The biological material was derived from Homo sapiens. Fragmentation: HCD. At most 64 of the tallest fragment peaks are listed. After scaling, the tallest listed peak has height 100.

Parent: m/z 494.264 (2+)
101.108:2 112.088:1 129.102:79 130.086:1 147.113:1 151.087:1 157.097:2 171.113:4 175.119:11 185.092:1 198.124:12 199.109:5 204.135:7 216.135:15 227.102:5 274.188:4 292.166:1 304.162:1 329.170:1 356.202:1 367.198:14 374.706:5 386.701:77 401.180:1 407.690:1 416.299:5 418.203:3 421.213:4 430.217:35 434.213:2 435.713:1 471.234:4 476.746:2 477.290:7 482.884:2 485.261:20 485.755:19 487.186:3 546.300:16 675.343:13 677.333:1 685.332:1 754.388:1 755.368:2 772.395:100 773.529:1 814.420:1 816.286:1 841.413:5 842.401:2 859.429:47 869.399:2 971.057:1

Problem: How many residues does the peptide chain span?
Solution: Number of residues: 8.

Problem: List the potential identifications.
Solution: KSPEKNER
Posterior probability: 0.99

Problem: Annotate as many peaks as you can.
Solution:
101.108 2 a1
112.088 1 imm R-NH3
129.102 79 n/a
130.086 1 n/a
147.113 1 n/a
151.087 1 n/a
157.097 2 internal SP-CO
171.113 4 n/a
175.119 11 y1
185.092 1 internal SP
198.124 12 b2-H2O
199.109 5 b2-NH3
204.135 7 n/a
216.135 15 b2
227.102 5 internal PE
274.188 4 n/a
292.166 1 n/a
304.162 1 y2
329.170 1 y5-H2O 2+
356.202 1 n/a
367.198 14 n/a
374.706 5 n/a
386.701 77 y6 2+
401.180 1 y3-NH3
407.690 1 n/a
416.299 5 n/a
418.203 3 y3
421.213 4 y7-H2O 2+
430.217 35 y7 2+
434.213 2 n/a
435.713 1 n/a
471.234 4 n/a
476.746 2 n/a
477.290 7 n/a
482.884 2 n/a
485.261 20 precursor-H2O 2+
485.755 19 precursor-NH3 2+
487.186 3 n/a
546.300 16 y4
675.343 13 y5
677.333 1 n/a
685.332 1 n/a
754.388 1 y6-H2O
755.368 2 y6-NH3
772.395 100 y6
773.529 1 n/a
814.420 1 n/a
816.286 1 n/a
841.413 5 y7-H2O
842.401 2 y7-NH3
859.429 47 y7
869.399 2 n/a
971.057 1 n/a

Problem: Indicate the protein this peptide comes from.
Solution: Interferon-induced, double-stranded RNA-activated protein kinase (EIF2AK2, P19525), residues 541 to 548.